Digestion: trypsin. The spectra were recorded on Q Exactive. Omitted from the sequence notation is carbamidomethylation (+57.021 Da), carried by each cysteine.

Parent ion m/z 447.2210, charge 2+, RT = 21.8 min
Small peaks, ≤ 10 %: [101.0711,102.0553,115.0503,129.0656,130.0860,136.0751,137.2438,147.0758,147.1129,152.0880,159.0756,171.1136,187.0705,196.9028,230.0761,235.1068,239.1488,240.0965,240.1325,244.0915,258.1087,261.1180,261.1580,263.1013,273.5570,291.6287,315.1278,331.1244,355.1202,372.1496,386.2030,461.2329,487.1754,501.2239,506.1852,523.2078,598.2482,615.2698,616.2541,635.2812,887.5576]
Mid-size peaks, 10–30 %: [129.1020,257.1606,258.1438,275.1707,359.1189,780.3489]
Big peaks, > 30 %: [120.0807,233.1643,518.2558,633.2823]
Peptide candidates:
1) LFDGGEQK, 99%
Modified residues: none
Chemical formula: C39H60N10O14
Theoretical neutral mass: 892.4290 Da
Observed mass: 892.427 Da
Peak labels:
ion	m/z
y1	147.1129
y2	275.1707
y4	461.2329
y5	518.2558
y6	633.2823
y7	780.3489
b2	261.1580
y1-H2O	129.1020
y1-NH3	130.0860
y2-H2O	257.1606
y2-NH3	258.1438
y3-H2O	386.2030
y5-NH3	501.2239
y6-H2O	615.2698
y6-NH3	616.2541
a2	233.1643
internal GG	115.0503
internal GE-CO	159.0756
internal GE	187.0705
internal DGG	230.0761
internal FD-CO	235.1068
internal EQ-H2O	240.0965
internal GGE	244.0915
internal EQ	258.1087
internal FD	263.1013
internal GEQ	315.1278
internal DGGE	359.1189
internal GGEQ	372.1496
immonium Q	101.0711
immonium E	102.0553
immonium F	120.0807